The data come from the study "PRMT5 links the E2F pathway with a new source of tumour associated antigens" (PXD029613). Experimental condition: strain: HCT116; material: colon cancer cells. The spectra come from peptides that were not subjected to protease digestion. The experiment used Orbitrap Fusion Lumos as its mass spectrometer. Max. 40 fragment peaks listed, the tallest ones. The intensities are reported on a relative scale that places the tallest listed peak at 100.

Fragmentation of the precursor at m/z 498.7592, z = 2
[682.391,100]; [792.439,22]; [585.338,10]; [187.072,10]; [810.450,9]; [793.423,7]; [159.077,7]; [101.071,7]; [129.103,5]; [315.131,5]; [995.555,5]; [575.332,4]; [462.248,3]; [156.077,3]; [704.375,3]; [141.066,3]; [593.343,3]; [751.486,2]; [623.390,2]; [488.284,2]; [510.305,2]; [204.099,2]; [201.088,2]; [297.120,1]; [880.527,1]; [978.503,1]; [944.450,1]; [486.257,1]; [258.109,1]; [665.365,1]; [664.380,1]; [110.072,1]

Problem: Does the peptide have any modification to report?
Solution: The answer is no.

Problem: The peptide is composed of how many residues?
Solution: 9 residues in total.

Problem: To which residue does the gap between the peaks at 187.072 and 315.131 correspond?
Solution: Observed difference: 128.059. Matching residue: glutamine (Q). Residue mass: 128.059.

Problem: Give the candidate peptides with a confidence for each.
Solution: GEQPPRLEA (confidence 0.99)

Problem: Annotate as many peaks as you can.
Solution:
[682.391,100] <y6>; [792.439,22] <y7-H2O>; [585.338,10] <y5>; [187.072,10] <b2>; [810.450,9] <y7>; [793.423,7] <y7-NH3>; [159.077,7] <a2>; [101.071,7] <imm Q>; [129.103,5] <?>; [315.131,5] <b3>; [995.555,5] <?>; [575.332,4] <?>; [462.248,3] <?>; [156.077,3] <?>; [704.375,3] <?>; [141.066,3] <?>; [593.343,3] <PPRLE internal>; [751.486,2] <?>; [623.390,2] <?>; [488.284,2] <y4>; [510.305,2] <?>; [204.099,2] <?>; [201.088,2] <y2-H2O>; [297.120,1] <b3-H2O>; [880.527,1] <?>; [978.503,1] <?>; [944.450,1] <?>; [486.257,1] <?>; [258.109,1] <EQ internal>; [665.365,1] <y6-NH3>; [664.380,1] <y6-H2O>; [110.072,1] <?>
Another precursor seems to contribute: DEKILIQH (2+, m/z 498.28): 156.08 y1 | 486.26 b4 | 510.31 y4 | 623.39 y5 | 751.49 y6 | 880.53 y7